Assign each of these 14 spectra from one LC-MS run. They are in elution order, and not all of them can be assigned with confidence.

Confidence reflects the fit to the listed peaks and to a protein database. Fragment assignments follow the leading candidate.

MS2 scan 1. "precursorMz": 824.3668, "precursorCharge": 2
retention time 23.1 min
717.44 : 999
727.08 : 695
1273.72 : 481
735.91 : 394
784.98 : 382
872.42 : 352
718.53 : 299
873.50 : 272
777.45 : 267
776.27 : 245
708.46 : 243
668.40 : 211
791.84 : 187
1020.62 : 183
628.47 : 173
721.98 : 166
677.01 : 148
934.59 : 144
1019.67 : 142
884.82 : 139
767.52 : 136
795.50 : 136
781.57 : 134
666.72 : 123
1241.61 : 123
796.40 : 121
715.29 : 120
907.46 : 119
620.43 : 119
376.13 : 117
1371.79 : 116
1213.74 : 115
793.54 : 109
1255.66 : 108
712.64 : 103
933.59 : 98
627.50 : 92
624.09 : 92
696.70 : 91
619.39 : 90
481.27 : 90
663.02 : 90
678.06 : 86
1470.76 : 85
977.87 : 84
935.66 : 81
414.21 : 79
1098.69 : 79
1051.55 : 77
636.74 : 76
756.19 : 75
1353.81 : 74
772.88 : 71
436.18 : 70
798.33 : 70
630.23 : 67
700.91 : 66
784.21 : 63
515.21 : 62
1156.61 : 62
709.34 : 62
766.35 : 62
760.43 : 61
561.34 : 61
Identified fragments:
436.18 y4
776.27 y7 +PEN
1019.67 y9 +SR
636.74 y11++ +PK(+27.99)
376.13 b3 +TNC(+57.02)
872.42 b7
1098.69 b9 +PE
1255.66 y11-NH3
1241.61 a11
Peptide matches:
1. TNC(+57.02)PK(+27.99)SRPENGTVC(+57.02), very low
2. TNC(+57.02)PKS(+27.99)RPENGTVC(+57.02), very low
The fragments leave the site open.

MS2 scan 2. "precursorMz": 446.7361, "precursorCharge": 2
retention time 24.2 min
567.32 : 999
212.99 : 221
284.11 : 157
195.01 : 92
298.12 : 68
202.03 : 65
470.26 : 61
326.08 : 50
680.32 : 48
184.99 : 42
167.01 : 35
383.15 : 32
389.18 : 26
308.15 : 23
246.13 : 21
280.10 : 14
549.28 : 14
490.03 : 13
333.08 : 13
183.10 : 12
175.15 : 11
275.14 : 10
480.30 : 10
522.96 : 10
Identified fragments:
246.13 y2 +AR
383.15 y3 +H
470.26 y4 +S
567.32 y5 +P
284.11 y5++
680.32 y6 +L
389.18 y7++ +P
212.99 b2 +(+27.99)-SP
326.08 b3 +L
549.28 y5-H2O
195.01 b2-H2O
308.15 b3-H2O
184.99 a2
298.12 a3
Peptide matches:
1. (+27.99)-SPLPSHAR, low
2. S(+27.99)PLPSHAR, low
The fragments leave the site open.

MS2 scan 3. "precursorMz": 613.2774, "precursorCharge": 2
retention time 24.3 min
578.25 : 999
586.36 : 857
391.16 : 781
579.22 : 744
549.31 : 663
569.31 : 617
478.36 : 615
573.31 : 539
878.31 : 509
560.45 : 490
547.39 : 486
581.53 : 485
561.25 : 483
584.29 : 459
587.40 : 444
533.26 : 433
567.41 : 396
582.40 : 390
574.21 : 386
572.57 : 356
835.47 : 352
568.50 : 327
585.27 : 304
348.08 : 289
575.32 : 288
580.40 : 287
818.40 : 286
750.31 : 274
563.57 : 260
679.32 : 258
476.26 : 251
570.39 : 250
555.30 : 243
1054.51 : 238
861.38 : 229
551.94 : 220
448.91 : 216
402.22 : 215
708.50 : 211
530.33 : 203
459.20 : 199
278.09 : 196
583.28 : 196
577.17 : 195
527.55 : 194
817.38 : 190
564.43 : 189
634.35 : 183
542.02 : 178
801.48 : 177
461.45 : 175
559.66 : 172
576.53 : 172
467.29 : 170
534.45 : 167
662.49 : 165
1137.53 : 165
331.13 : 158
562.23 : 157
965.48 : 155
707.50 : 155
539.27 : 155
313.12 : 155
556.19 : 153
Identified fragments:
348.08 y4
476.26 y5 +Q
547.39 y6 +A
634.35 y7 +S
835.47 y9 +SN
278.09 b2 +NY
391.16 b3 +I
478.36 b4 +S
679.32 b6 +NS
750.31 b7 +A
878.31 b8 +Q
965.48 b9 +S
331.13 y4-NH3
459.20 y5-NH3
530.33 y6-NH3
817.38 y9-H2O
818.40 y9-NH3
861.38 b8-NH3
Peptide matches:
1. NYISNSAQSNGA, very high
Backbone bonds with an ion: 8 of 11 | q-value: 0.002 | Residues the ladder does not order: N1-Y2, N10-A12

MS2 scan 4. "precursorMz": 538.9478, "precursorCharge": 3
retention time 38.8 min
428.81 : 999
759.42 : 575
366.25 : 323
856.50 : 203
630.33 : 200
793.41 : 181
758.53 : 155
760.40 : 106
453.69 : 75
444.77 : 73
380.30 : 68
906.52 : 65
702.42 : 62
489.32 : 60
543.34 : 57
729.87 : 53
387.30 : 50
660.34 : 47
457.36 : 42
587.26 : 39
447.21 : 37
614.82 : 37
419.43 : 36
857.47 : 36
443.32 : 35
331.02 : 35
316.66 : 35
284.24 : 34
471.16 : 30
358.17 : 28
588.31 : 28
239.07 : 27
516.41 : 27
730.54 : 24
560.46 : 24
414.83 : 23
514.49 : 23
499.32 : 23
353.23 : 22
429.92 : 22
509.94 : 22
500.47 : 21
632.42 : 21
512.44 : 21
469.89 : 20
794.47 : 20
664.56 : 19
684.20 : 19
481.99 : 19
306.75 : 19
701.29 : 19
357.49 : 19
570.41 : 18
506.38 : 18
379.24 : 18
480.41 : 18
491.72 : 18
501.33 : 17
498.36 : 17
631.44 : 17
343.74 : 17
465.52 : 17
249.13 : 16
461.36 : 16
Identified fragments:
387.30 y3 +VIR
516.41 y4 +E
702.42 y6 +S(+27.99)A
729.87 y13++
758.53 y14++ +G
457.36 b9++
353.23 b4-NH3
428.81 y8++ or b8++
759.42 y7 or b7
856.50 y8 or b8
Peptide matches:
1. VGGREPYPGS(+27.99)AEVIR, high
Backbone bonds with an ion: 5 of 14 | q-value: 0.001 | Residues the ladder does not order: G3-G9, S10-A11, V13-R15

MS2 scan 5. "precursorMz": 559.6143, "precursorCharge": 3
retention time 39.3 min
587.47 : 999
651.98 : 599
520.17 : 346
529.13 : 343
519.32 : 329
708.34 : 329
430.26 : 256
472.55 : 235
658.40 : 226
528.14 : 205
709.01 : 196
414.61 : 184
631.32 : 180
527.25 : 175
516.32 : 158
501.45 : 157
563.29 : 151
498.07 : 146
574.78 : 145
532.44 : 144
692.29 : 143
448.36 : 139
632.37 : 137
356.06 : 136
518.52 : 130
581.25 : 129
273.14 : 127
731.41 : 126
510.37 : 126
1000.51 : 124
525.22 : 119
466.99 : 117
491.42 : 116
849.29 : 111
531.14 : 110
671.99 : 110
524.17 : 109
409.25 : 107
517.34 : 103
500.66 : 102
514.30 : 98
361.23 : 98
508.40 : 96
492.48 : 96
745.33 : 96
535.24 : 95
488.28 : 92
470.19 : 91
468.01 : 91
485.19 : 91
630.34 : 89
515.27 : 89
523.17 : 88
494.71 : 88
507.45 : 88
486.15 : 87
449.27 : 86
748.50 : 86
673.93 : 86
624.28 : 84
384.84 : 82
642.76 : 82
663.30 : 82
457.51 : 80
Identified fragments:
430.26 y3 +VK(+27.99)R
658.40 y5 +EV
457.51 y7++ +QQ
529.13 b6
692.29 b7 +Y
510.37 b10++ +AQQ
624.28 b12++ +EV
673.93 b13++ +V
745.33 b8-H2O
574.78 y9++ or b11++
Peptide matches:
1. AAGAEEYAQQEVVK(+27.99)R, low

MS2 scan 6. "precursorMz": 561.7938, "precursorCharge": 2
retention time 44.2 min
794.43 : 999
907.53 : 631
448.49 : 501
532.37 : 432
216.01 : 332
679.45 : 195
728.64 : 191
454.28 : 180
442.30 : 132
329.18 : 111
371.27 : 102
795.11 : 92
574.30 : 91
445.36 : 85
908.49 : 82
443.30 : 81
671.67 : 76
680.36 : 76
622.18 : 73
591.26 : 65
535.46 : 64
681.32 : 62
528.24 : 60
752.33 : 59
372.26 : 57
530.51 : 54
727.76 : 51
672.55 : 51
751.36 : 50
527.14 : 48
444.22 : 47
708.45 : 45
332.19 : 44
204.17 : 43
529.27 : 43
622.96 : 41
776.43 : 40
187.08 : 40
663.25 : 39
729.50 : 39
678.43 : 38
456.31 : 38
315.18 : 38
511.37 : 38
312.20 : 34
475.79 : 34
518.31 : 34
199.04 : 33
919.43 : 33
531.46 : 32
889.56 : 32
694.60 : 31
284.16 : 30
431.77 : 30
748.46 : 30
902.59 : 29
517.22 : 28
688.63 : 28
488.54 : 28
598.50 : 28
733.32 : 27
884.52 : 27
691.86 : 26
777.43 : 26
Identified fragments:
204.17 y2 +GK
332.19 y3 +Q
445.36 y4 +L
532.37 y5 +S
679.45 y6 +F
794.43 y7 +N(+0.98)
907.53 y8 +I
454.28 y8++
216.01 b2 +TN
329.18 b3 +I
591.26 b5 +N(+0.98)F
678.43 b6 +S
919.43 b8 +LQ
315.18 y3-NH3
776.43 y7-H2O
889.56 y8-H2O
199.04 b2-NH3
312.20 b3-NH3
574.30 b5-NH3
680.36 y6 isotope
908.49 y8 isotope
Peptide matches:
1. TNIN(+0.98)FSLQGK, very high
Backbone bonds with an ion: 7 of 9 | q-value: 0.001 | Residues the ladder does not order: T1-N2, G9-K10

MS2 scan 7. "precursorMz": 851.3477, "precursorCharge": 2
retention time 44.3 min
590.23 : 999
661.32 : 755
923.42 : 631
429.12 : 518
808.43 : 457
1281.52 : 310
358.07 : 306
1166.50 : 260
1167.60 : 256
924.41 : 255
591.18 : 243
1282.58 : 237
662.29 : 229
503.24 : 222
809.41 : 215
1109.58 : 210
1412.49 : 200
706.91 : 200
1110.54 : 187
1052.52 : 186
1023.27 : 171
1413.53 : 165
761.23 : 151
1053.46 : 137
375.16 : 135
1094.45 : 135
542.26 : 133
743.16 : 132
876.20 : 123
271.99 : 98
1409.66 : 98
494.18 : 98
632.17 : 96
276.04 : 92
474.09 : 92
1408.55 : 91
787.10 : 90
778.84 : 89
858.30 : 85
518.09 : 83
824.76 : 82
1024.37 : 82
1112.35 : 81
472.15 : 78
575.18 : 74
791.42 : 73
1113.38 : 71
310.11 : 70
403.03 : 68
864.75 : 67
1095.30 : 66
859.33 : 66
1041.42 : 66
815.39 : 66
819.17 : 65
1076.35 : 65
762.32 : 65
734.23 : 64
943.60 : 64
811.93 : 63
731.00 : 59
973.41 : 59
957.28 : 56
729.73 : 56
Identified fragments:
276.04 y2 +TR
375.16 y3 +V
503.24 y4 +Q
590.23 y5 +S
661.32 y6 +A
808.43 y7 +F
923.42 y8 +D
1052.52 y9 +E
1109.58 y10 +G
1166.50 y11 +G
1281.52 y12 +N(+0.98)
1412.49 y13 +M
706.91 y13++
1041.42 b9
1112.35 b10 +A
358.07 y3-NH3
791.42 y7-NH3
271.99 b2-H2O
403.03 b3-H2O
518.09 b4-H2O
575.18 b5-H2O
632.17 b6-H2O
761.23 b7-H2O
876.20 b8-H2O
1023.27 b9-H2O
1408.55 b13-H2O
591.18 y5 isotope
662.29 y6 isotope
762.32 b7-H2O isotope
809.41 y7 isotope
924.41 y8 isotope
1024.37 b9-H2O isotope
1053.46 y9 isotope
1110.54 y10 isotope
1113.38 b10 isotope
1282.58 y12 isotope
1409.66 b13-H2O isotope
1413.53 y13 isotope
Peptide matches:
1. EC(+57.02)MN(+0.98)GGEDFASQVTR, high
Backbone bonds with an ion: 12 of 14 | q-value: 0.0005 | Residues the ladder does not order: E1-C2, T14-R15

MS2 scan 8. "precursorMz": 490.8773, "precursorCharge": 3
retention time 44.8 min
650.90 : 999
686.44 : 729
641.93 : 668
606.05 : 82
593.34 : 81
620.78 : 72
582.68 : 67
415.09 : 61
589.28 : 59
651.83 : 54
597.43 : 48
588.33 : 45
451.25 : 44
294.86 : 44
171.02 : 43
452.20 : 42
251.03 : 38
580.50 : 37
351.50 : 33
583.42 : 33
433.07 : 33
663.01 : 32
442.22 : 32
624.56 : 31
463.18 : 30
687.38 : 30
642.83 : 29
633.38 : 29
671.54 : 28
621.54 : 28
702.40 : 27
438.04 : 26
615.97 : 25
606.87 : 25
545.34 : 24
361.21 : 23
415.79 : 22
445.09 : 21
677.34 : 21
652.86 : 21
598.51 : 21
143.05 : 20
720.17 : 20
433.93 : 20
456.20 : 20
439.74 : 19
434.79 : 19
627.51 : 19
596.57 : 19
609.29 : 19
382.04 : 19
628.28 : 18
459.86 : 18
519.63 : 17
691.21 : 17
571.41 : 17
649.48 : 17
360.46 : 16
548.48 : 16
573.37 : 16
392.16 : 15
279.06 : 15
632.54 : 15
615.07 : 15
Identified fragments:
650.90 y10++
686.44 y11++ +A
171.02 b2 +VA
433.07 b4 +S(+27.99)F
641.93 y10-H2O++
143.05 a2
593.34 y9++ or b5
Peptide matches:
1. VAS(+27.99)FC(+57.02)DHMFNSK, high
Backbone bonds with an ion: 3 of 11 | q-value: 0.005 | Residues the ladder does not order: S3-F4, C5-K12

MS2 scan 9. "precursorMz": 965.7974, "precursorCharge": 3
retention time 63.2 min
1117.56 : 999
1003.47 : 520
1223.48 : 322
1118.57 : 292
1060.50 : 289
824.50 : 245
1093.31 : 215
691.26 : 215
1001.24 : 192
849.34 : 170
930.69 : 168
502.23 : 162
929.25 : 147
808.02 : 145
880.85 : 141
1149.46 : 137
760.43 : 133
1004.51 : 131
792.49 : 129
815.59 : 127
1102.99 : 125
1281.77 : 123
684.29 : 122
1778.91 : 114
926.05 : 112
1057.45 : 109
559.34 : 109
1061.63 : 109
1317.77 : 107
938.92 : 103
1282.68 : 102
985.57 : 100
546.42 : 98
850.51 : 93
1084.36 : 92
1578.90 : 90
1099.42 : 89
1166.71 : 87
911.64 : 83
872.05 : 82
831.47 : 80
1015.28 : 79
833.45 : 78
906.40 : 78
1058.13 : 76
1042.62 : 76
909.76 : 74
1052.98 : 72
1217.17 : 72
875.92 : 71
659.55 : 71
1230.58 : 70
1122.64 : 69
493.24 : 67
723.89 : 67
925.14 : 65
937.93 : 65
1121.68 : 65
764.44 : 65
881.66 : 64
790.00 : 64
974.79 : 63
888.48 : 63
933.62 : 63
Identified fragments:
691.26 y9
792.49 y10 +T
849.34 y11 +G
906.40 y12 +G
1003.47 y13 +P
1060.50 y14 +G
1117.56 y15 +G
1230.58 y16 +I
1317.77 y17 +S
659.55 y17++
723.89 y18++ +E
808.02 y20++ +PA
1001.24 y23++ +DRD
1057.45 y24++ +L
1093.31 y25++ +A
1223.48 y27++ +FL
911.64 y30+++ +STV
1166.71 b10
1281.77 b11 +D
1578.90 b14 +PAE
790.00 b14++
833.45 b15++ +S
1778.91 b16 +I
1102.99 b22++
1217.17 b26++
831.47 y11-H2O
888.48 y12-H2O
985.57 y13-H2O
1042.62 y14-H2O
764.44 b7-H2O
824.50 b15-H2O++
937.93 b18-H2O++
1122.64 b23-H2O++
502.23 y6-H2O or y13++
559.34 y15++ or y7-H2O
1149.46 y26++ or b10-NH3
850.51 y11 isotope
1004.51 y13 isotope
1061.63 y14 isotope
1118.57 y15 isotope
1282.68 b11 isotope
Peptide matches:
1. YSTVFLALDRDPAESIGGPGGTGGGGS(+27.99)GGSK, low
2. YSTVFLALDRDPAESIGGPGGTGGGGSGGS(+27.99)K, low
The fragments leave the site open.

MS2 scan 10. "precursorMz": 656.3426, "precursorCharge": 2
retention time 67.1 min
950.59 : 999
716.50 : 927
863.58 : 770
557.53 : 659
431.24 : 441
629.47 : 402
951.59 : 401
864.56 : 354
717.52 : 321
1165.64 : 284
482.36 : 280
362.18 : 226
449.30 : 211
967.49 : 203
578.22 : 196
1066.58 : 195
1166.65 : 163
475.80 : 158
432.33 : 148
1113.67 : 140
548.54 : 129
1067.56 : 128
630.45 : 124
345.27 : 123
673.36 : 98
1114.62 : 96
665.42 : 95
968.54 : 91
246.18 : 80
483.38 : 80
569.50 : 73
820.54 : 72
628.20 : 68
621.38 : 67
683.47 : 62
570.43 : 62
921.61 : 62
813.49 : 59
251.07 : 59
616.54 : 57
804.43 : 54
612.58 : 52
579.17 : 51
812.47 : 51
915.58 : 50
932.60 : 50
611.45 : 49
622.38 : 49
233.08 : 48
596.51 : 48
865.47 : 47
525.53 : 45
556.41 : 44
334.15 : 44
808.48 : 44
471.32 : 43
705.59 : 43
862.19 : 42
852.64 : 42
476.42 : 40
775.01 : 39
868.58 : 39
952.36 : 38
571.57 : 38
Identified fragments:
246.18 y2 +VK
345.27 y3 +V
482.36 y4 +H
629.47 y5 +F
716.50 y6 +S
863.58 y7 +F
950.59 y8 +S
475.80 y8++
1113.67 y9 +Y
557.53 y9++
362.18 b3 +(+27.99)-GIY
449.30 b4 +S
683.47 b6 +FS
967.49 b8 +FH
1066.58 b9 +V
1165.64 b10 +V
611.45 y5-H2O
932.60 y8-H2O
548.54 y9-H2O++
431.24 b4-H2O
665.42 b6-H2O
812.47 b7-H2O
483.38 y4 isotope
630.45 y5 isotope
717.52 y6 isotope
864.56 y7 isotope
951.59 y8 isotope
968.54 b8 isotope
1067.56 b9 isotope
1114.62 y9 isotope
1166.65 b10 isotope
Peptide matches:
1. (+27.99)-GIYSFSFHVVK, high
Backbone bonds with an ion: 9 of 10 | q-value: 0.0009 | Residues the ladder does not order: G1-I2

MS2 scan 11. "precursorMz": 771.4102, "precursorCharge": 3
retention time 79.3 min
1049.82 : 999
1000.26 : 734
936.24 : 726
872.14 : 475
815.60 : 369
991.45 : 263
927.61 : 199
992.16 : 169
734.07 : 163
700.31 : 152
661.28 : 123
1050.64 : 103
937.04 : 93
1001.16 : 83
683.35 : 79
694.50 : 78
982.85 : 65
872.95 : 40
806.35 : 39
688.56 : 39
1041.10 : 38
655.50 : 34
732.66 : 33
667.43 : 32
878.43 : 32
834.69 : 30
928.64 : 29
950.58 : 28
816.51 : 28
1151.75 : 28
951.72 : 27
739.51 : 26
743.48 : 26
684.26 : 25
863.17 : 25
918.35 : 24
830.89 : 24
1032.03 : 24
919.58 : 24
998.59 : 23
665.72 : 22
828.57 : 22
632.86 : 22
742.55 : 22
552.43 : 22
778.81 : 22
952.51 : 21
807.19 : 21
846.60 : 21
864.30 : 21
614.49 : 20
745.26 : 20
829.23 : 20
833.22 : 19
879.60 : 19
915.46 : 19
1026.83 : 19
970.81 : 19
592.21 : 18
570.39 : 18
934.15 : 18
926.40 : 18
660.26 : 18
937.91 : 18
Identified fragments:
878.43 y7
991.45 y8 +I
632.86 y10++ +LC(+57.02)
734.07 y12++ +TT
815.60 y13++ +Y
872.14 y14++ +L
936.24 y15++ +Q
1000.26 y16++ +Q
1049.82 y17++ +V
700.31 y17+++
661.28 b11++
879.60 y7 isotope
Peptide matches:
1. TLVQQLYTTLC(+57.02)IE(-18.01)QHQLNK, moderate

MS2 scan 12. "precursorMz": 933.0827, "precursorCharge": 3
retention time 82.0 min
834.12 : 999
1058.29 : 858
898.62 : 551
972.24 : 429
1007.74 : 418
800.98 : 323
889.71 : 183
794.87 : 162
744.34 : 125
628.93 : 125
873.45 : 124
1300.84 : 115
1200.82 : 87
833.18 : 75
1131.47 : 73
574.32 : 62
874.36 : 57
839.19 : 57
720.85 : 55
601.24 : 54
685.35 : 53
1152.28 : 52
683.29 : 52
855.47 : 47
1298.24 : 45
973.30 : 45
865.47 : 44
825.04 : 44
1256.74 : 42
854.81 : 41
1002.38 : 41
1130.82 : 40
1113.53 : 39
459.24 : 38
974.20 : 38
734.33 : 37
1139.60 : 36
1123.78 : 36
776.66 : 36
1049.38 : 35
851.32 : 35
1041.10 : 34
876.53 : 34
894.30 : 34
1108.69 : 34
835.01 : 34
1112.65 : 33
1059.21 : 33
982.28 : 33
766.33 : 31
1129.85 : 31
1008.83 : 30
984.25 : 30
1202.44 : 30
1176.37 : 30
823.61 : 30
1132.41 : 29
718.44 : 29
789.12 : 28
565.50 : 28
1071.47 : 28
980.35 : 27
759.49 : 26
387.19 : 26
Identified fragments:
459.24 y3 +FHR
574.32 y4 +D
744.34 y6 +GL
873.45 y7 +E
1256.74 y11
628.93 y11++
834.12 y15++
898.62 y16++ +E
972.24 y17++ +F
1007.74 y18++ +A
1058.29 y19++ +T
1123.78 y20++ +M
1152.28 y21++ +G
1200.82 y22++ +P
800.98 y22+++
683.29 b6
1002.38 b9 +TAF
1131.47 b10 +E
794.87 y22-H2O+++
766.33 b7-H2O
889.71 y24+++ or y16-H2O++
874.36 y7 isotope
1132.41 b10 isotope
Peptide matches:
1. MC(+47.98)DPGMTAFEPEALGNLVEGLDFHR, high
Backbone bonds with an ion: 13 of 24 | Residues the ladder does not order: M1-D3, P11-L14, G15-V18, G20-L21, F23-R25

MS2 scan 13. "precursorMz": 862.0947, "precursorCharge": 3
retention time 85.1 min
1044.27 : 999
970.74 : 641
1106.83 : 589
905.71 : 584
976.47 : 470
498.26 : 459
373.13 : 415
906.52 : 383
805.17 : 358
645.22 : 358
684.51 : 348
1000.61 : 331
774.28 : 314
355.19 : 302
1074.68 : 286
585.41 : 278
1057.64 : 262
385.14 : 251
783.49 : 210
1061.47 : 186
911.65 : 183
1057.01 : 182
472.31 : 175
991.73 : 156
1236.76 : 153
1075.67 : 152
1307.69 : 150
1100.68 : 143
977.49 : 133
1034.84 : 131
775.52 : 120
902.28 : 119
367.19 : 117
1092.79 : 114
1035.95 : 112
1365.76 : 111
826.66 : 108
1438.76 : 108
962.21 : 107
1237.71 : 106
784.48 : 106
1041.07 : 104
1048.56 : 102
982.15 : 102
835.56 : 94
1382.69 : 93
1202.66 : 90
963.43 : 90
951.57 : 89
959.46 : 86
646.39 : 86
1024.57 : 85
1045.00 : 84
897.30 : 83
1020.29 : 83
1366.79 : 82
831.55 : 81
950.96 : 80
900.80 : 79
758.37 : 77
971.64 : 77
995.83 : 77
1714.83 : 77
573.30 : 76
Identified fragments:
373.13 y3 +EPK
472.31 y4 +V
585.41 y5 +L
684.51 y6 +V
783.49 y7 +V
911.65 y8 +Q
1074.68 y9 +Y
1202.66 y10 +Q
1365.76 y11 +Y
805.17 y13++ +DQ
970.74 y16++ +EMA
1044.27 y17++ +F
1100.68 y18++ +L
385.14 b3 +(+27.99)-LDQ
498.26 b4 +L
645.22 b5 +F
774.28 b6 +E
976.47 b8 +MA
1382.69 b11 +DQY
950.96 b15++
1000.61 b16++ +V
1057.01 b17++ +L
1106.83 b18++ +V
355.19 y3-H2O
831.55 y14-H2O++
367.19 b3-H2O
959.46 b8-NH3
991.73 b16-H2O++
905.71 y15++ or b7
646.39 b5 isotope
784.48 y7 isotope
977.49 b8 isotope
1075.67 y9 isotope
1366.79 y11 isotope
Peptide matches:
1. (+27.99)-LDQLFEMADQYQYQVVLVEPK, high
Backbone bonds with an ion: 14 of 20 | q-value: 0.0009 | Residues the ladder does not order: L1-Q3, M7-A8, D9-Q10, E19-K21

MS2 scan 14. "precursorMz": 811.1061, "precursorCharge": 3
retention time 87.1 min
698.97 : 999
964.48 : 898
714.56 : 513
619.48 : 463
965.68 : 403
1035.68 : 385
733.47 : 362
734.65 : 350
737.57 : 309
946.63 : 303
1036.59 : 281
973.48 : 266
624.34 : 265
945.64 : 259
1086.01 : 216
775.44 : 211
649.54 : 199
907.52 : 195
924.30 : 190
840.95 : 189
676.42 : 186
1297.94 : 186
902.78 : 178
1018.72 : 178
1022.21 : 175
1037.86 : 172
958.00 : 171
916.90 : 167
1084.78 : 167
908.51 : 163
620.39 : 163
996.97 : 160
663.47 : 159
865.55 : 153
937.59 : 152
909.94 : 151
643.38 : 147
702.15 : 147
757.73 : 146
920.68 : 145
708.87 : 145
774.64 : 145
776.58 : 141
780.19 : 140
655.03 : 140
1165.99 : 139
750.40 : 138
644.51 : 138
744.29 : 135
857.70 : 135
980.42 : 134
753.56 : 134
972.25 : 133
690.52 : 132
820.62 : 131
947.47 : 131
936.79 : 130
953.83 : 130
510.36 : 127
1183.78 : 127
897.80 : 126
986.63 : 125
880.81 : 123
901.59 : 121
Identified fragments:
619.48 y5
733.47 y6 +N
820.62 y7 +S
907.52 y8 +S
964.48 y9 +G
1035.68 y10 +A
996.97 y19++
624.34 b7
737.57 b8 +L
937.59 b10 +SL
1084.78 b11 +F
1183.78 b12 +V
1297.94 b13 +N
649.54 b13++
698.97 b14++ +V
1086.01 b22++
946.63 b20-H2O++ or y9-H2O
620.39 y5 isotope
1036.59 y10 isotope
Peptide matches:
1. GPN(+0.98)GLAILSLFVNVAGSSNPFLSR, moderate

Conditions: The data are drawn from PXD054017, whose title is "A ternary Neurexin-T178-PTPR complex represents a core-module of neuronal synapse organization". Species in the dataset: Mus musculus and Rattus norvegicus. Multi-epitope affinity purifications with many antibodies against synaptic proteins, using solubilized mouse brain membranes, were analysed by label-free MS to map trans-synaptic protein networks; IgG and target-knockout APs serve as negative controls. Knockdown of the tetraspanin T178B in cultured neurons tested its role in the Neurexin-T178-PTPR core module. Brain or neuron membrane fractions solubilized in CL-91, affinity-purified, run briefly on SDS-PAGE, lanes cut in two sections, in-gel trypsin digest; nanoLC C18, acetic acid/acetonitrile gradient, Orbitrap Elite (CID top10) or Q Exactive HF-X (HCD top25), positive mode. Conditions of this sample: material: brain membrane fraction; treatment: affinity purification with anti-NRX1-3; method: Orbitrap Elite, CID top10. The proteins underwent trypsin digestion. Fragmentation: CID. Fragment tolerance: 0.5 m/z.